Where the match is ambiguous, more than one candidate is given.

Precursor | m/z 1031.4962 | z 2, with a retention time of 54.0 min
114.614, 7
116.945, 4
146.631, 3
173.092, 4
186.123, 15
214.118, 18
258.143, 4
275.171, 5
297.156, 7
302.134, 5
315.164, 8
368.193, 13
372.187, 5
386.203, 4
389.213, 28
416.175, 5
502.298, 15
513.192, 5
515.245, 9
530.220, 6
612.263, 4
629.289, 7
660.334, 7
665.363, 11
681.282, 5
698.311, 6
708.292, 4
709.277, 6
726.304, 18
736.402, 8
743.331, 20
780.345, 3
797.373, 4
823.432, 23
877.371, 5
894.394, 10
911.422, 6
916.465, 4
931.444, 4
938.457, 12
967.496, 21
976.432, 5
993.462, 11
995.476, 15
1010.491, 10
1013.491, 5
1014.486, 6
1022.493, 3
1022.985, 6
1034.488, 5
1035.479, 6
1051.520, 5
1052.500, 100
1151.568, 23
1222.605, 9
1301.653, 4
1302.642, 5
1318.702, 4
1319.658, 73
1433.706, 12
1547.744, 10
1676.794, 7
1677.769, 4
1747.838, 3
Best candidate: NVTAENNPAVGGN[+0.9840]SAYINQK
Confidence in the match: near certain, 99%
PTMs: deamidation on N13; Molecular formula: C86H136N26O33; Calculated mass: 2060.9763 Da; Mass error: +0.7 ppm; Matched intensity: 83%; Bond coverage: 17 of 19; Neutral mass: 2060.978 Da; Residues the ladder does not order: N1-V2, Q19-K20
Peaks accounted for: 173.092 [TA internal], 186.123 [a2], 214.118 [b2], 258.143 [y2-NH3], 275.171 [y2], 297.156 [b3-H2O], 302.134 [TAE internal], 315.164 [b3], 368.193 [b4-H2O], 372.187 [y3-NH3], 386.203 [b4], 389.213 [y3], 416.175 [TAEN internal], 502.298 [y4], 515.245 [b5], 612.263 [b6-NH3], 629.289 [b6], 660.334 [y13 2+], 665.363 [y5], 726.304 [b7-NH3], 736.402 [y6], 743.331 [b7], 823.432 [y7], 894.394 [b9-NH3], 911.422 [b9], 938.457 [y8], 993.462 [b10-NH3], 995.476 [y9], 1010.491 [b10], 1022.493 [p-H2O 2+], 1022.985 [p-NH3 2+], 1034.488 [y10-H2O], 1035.479 [y10-NH3], 1052.500 [y10], 1151.568 [y11], 1222.605 [y12], 1301.653 [y13-H2O], 1302.642 [y13-NH3], 1319.658 [y13], 1433.706 [y14], 1547.744 [y15], 1676.794 [y16], 1747.838 [y17]

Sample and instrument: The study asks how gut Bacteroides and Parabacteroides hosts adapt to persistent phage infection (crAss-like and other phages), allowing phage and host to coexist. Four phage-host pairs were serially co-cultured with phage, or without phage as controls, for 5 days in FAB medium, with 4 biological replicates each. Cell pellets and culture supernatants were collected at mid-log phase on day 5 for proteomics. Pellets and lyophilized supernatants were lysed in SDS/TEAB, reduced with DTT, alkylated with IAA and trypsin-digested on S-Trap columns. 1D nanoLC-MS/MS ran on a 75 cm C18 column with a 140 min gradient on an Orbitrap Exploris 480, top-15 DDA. Digestion was done with trypsin. MS2 spectra: HCD, acquired on Orbitrap Exploris 480.